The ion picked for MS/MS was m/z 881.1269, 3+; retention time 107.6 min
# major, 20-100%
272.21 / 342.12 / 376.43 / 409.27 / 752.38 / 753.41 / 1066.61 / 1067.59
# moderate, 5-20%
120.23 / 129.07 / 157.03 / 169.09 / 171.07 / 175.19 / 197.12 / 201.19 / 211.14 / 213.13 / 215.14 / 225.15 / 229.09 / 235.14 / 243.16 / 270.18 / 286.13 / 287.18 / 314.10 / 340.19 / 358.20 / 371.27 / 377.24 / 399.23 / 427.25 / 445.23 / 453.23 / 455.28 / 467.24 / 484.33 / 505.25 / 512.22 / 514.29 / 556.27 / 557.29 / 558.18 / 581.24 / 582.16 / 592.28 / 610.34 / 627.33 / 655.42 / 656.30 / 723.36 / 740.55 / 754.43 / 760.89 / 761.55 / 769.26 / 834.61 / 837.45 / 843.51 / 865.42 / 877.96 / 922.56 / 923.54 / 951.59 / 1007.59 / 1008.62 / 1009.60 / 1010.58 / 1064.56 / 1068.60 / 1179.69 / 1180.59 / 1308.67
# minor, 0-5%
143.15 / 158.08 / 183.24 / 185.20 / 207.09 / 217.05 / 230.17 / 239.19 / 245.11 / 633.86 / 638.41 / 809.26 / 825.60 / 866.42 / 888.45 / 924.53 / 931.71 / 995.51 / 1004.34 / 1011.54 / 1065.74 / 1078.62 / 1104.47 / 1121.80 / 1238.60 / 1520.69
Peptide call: LGVELDLFSFPDELGSGLPVFHPR
ID confidence: very strong
Other possibilities: none
Formula: C124H185N29O35
Theoretical neutral mass: 2640.3588 Da
Precursor mass error: +0.0 ppm
Matched intensity: 53%
Backbone bonds with an ion: 20 of 23
From protein: Threonine--tRNA ligase (thrS, A0QWG2)
Protein's organism: Mycolicibacterium smegmatis
Order not fixed by the main ion series: L1-G2, P11-D12, G17-L18
Interpreted peaks: 120.23 -> immonium F, 143.15 -> a2, 157.03 -> y1-H2O, 171.07 -> b2, 175.19 -> y1, 270.18 -> b3, 272.21 -> y2, 371.27 -> a4, 399.23 -> b4, 409.27 -> y3, 484.33 -> a5, 512.22 -> b5, 556.27 -> y4, 557.29 -> y4 isotope, 627.33 -> b6, 638.41 -> y5-NH3, 655.42 -> y5, 740.55 -> b7, 752.38 -> y6, 753.41 -> y6 isotope, 760.89 -> y14 2+, 834.61 -> y15 2+, 877.96 -> y16 2+, 922.56 -> y8, 923.54 -> y8 isotope, 951.59 -> y17 2+, 1009.60 -> y9, 1010.58 -> y9 isotope, 1066.61 -> y10, 1067.59 -> y10 isotope, 1179.69 -> y11, 1180.59 -> y11 isotope, 1308.67 -> y12

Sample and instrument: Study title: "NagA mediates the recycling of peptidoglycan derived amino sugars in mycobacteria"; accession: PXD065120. The sample originates from Mycolicibacterium smegmatis. Experimental condition: material: whole cells; medium: Middlebrook 7H9; time: mid-exponential phase (OD600 0.8); genotype: nagA deletion mutant. Enzyme used for proteolysis: trypsin. Instrument for these spectra: Orbitrap Fusion. MS2 resolution: low (0.5 m/z tolerance).